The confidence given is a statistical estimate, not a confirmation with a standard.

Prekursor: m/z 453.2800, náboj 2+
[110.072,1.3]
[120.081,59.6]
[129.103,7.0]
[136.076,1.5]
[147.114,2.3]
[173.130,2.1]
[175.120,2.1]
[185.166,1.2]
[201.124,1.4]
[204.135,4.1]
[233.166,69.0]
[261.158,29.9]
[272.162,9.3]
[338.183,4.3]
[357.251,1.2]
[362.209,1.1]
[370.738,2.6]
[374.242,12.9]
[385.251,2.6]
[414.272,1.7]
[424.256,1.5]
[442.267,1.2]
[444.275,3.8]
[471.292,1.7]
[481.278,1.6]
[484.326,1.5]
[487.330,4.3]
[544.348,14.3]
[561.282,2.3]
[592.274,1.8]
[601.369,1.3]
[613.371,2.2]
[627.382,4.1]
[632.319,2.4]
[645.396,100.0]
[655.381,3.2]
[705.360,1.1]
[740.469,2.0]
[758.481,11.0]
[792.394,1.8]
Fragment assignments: y1 = 147.114; y2 = 204.135; y4 = 374.242; y5 = 487.330; y6 = 544.348; y8 = 758.481; b2 = 261.158; b3 = 362.209; b6 = 645.396; y1-H2O = 129.103; y8-H2O = 740.469; y8-H2O 2+ = 370.738; a2 = 233.166; prec-H2O 2+ = 444.275; ITG internal = 272.162; Imm-F = 120.081
Top hit: FITGLLGGK
P(correct): 0.99
Monoisotopic mass: 904.5382 Da
Explained intensity: 88%
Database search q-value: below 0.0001
Source protein: Tryptophan--tRNA ligase (trpS, Q6LWW2)
Position in protein: 238-246
Precursor neutral mass: 904.545 Da
Residues the ladder does not order: none

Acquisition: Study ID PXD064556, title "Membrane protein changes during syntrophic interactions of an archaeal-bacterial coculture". Species in the dataset: Nitratidesulfovibrio vulgaris str. Hildenborough and Methanococcus maripaludis S2. Experimental condition: material: whole cells; medium: CCMA medium, anaerobic, 37 °C; time: stationary phase. Proteins were proteolysed with trypsin. Fragmentation by HCD; spectra measured on Orbitrap Exploris 480.